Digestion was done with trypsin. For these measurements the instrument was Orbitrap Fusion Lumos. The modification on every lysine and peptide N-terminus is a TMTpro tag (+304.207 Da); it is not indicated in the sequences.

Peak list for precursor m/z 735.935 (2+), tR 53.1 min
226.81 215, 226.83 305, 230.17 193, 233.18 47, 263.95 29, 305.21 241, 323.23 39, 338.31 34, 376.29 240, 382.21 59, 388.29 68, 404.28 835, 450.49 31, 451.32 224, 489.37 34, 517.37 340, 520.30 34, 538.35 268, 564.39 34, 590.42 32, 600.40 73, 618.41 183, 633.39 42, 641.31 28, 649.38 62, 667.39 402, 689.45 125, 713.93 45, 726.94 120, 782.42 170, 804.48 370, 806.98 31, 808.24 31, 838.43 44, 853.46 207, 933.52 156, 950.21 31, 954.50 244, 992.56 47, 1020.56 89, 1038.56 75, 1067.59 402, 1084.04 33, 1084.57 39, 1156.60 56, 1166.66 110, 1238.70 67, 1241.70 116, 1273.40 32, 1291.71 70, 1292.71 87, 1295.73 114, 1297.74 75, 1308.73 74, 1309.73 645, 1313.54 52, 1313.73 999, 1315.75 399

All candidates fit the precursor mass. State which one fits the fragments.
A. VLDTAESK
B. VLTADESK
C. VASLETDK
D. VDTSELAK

B

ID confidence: very strong
Peak annotations:
b1+	404.28
y3+	667.39
y7+	1067.59
b5+	804.48
b2+	517.37
y2+	538.35
y6+	954.50
intact tag	305.21
a1+	376.29
y1+	451.32
y5+	853.46
b3+	618.41
y4+	782.42
b6+	933.52
b4+	689.45
precursor-H2O++	726.94
b7+	1020.56
b3-H2O+	600.40
y3-H2O+	649.38
a7+	992.56
a2+	489.37
a3+	590.42